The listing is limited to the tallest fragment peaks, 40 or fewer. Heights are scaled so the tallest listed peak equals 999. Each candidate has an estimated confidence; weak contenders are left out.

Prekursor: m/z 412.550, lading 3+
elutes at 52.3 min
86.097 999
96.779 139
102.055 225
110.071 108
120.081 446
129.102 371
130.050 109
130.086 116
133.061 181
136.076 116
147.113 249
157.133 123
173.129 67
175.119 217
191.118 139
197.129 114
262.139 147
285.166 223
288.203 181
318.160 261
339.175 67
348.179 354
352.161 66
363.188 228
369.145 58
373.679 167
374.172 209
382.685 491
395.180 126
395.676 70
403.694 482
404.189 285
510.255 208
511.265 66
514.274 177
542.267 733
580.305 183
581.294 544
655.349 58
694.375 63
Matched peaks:
y1+ +K	147.113
y2+ +D	262.139
y3+ +T	363.188
y4+ +F	510.255
y5+ +A	581.294
y6+ +I	694.375
b2+ +RQ	285.166
b4+ +QE	542.267
b5+ +I	655.349
y1-H2O+	129.102
y1-NH3+	130.086
y6-NH3++	339.175
a4+	514.274
imm. L/I	86.097
imm. E	102.055
imm. F	120.081
Top hit: RQQEIAFTDK (confidence 99%)
Mods: none
Formula: C53H86N16O18
Monoisotopic mass: 1234.6306 Da
Bond coverage: 7 of 9
Protein: Histidine-binding periplasmic protein (hisJ, P0AEU2)
Residues: 99-108
Stretches of unproven order: R1-Q2, Q3-E4

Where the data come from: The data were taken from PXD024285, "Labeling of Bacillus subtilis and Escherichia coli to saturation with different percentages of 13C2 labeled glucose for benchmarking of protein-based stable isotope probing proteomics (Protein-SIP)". Species in the dataset: Escherichia coli and Bacillus subtilis subsp. subtilis 6051-HGW. Sample details: strain: K12; material: cells; medium: M9 minimal medium with glucose; treatment: glucose-2-13C labeling; dose: 0% 13C2 glucose (natural abundance). The protease used was trypsin. Fragmentation by HCD; spectra measured on Q Exactive Plus.